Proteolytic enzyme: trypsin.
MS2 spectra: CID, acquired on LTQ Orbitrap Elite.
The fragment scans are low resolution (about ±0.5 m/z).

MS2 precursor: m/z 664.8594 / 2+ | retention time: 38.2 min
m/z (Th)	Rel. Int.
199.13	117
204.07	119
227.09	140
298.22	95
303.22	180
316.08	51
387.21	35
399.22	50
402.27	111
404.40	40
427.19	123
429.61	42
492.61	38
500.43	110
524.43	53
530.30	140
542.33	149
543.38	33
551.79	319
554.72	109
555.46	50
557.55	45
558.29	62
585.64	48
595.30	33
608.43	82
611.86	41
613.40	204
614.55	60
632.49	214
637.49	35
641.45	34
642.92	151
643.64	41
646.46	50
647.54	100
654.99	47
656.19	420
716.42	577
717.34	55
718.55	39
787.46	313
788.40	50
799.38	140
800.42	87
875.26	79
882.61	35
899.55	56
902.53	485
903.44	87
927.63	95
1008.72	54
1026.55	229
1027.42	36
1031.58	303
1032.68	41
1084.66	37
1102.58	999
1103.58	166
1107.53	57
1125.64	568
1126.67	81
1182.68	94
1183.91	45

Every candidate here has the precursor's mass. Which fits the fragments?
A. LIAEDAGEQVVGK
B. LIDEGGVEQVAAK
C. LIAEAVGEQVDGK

A
Series b and y, matched ions: 21 for A, 7 for B and 11 for C.

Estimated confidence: very high
Ion assignments:
mz,ion
199.13,a2
204.07,y2
227.09,b2
298.22,b3
303.22,y3
399.22,a4
402.27,y4
427.19,b4
524.43,b5-H2O
530.30,y5
542.33,b5
543.38,b5 M+1
551.79,y11++
595.30,b6-H2O
608.43,y12++
613.40,b6
614.55,b6 M+1
641.45,y6-H2O
656.19,parent-H2O++
716.42,y7
717.34,y7 M+1
787.46,y8
788.40,y8 M+1
799.38,b8
800.42,b8 M+1
899.55,a9
902.53,y9
903.44,y9 M+1
1026.55,b10
1027.42,b10 M+1
1031.58,y10
1032.68,y10 M+1
1084.66,y11-H2O
1102.58,y11
1103.58,y11 M+1
1107.53,b11-H2O
1125.64,b11
1126.67,b11 M+1
1182.68,b12